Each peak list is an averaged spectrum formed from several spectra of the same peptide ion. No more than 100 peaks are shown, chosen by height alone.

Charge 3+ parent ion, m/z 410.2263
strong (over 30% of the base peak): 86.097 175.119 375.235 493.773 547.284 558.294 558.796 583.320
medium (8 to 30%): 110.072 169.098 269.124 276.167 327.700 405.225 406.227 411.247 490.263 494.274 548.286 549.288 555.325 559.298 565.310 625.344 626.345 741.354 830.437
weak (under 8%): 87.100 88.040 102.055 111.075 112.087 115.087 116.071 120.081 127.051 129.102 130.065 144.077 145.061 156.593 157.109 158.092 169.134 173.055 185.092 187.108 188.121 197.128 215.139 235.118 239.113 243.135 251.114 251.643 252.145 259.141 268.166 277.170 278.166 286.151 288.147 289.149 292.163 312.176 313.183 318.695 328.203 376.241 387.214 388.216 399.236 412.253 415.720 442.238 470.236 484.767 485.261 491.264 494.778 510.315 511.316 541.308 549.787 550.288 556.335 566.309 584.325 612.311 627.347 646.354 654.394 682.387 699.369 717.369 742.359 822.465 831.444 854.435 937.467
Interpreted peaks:
m/z 175.119: y1 +R
m/z 276.167: y2 +T
m/z 375.235: y3 +V
m/z 188.121: y3(2+)
m/z 490.263: y4 +D
m/z 547.284: y5 +G
m/z 646.354: y6 +V
m/z 830.437: y8 +PS
m/z 415.720: y8(2+)
m/z 493.773: y9(2+) +R
m/z 558.294: y10(2+) +E
m/z 243.135: b2 +IE
m/z 399.236: b3 +R
m/z 583.320: b5 +PS
m/z 292.163: b5(2+)
m/z 682.387: b6 +V
m/z 854.435: b8 +GD
m/z 157.109: y1-18
m/z 158.092: y1-17
m/z 259.141: y2-17
m/z 484.767: y9-18(2+)
m/z 485.261: y9-17(2+)
m/z 549.288: y10-18(2+)
m/z 565.310: b5-18
m/z 215.139: a2
m/z 555.325: a5
m/z 654.394: a6
m/z 145.061: internal GD-28
m/z 169.098: internal SV-18
m/z 173.055: internal GD
m/z 185.092: internal PS
m/z 187.108: internal SV
m/z 286.151: internal ER
m/z 470.236: internal ERPS
m/z 86.097: immonium L/I
m/z 88.040: immonium D
m/z 102.055: immonium E
m/z 112.087: immonium R-17
m/z 87.100: immonium L/I M+1
m/z 277.170: y2 M+1
m/z 376.241: y3 M+1
m/z 491.264: y4 M+1
m/z 494.274: y9(2+) M+1
m/z 494.778: y9(2+) M+2
m/z 548.286: y5 M+1
m/z 549.787: y10-18(2+) M+1
m/z 550.288: y10-18(2+) M+2
m/z 556.335: a5 M+1
m/z 558.796: y10(2+) M+1
m/z 559.298: y10(2+) M+2
m/z 566.309: b5-18 M+1
m/z 584.325: b5 M+1
m/z 831.444: y8 M+1
Call: IERPSVGDVTR (confident)
Mods: none; Molecular formula: C51H89N17O18; Calculated mass: 1227.6571 Da; Order taken from the database: P4-S5

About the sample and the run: Derived from Escherichia coli. Fragmentation used: HCD.